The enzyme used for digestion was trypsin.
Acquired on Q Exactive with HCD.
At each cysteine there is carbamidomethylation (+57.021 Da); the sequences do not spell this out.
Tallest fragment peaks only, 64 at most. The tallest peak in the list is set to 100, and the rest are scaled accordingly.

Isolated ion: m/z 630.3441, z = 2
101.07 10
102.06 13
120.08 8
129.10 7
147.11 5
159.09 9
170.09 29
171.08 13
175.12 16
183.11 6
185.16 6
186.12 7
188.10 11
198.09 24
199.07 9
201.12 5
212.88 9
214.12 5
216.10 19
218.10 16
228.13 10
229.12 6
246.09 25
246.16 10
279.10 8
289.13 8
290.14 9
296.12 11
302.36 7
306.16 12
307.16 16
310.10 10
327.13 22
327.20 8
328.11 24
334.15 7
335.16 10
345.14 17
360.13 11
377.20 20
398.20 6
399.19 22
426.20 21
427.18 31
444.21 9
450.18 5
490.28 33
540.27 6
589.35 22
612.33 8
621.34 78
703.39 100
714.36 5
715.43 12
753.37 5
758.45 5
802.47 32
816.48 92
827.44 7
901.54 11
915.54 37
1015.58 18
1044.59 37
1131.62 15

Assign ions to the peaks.
175.12 [y1], 246.16 [y2], 377.20 [y3], 490.28 [y4], 589.35 [y5], 703.39 [y6], 816.48 [y7], 915.54 [y8], 1044.59 [y9], 1131.62 [y10], 216.10 [b2], 345.14 [b3], 444.21 [b4], 198.09 [b2-H2O], 199.07 [b2-NH3], 327.13 [b3-H2O], 328.11 [b3-NH3], 426.20 [b4-H2O], 427.18 [b4-NH3], 540.27 [b5-NH3], 753.37 [b7-NH3], 101.07 [a1], 188.10 [a2], 621.34 [prec-H2O(2+)], 186.12 [int(NV-CO)], 201.12 [int(EV-CO)], 214.12 [int(NV)], 228.13 [int(IN)], 229.12 [int(EV)], 327.20 [int(VIN)], 102.06 [immonium E]

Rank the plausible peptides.
- QSEVINVLMAR (confidence 99%)
Likely also present: NMNVSGALDVLK (2+, m/z 630.84): 147.11 [y1], 246.09 [b2], 360.13 [b3], 715.43 [y7], 802.47 [y8], 901.54 [y9], 1015.58 [y10]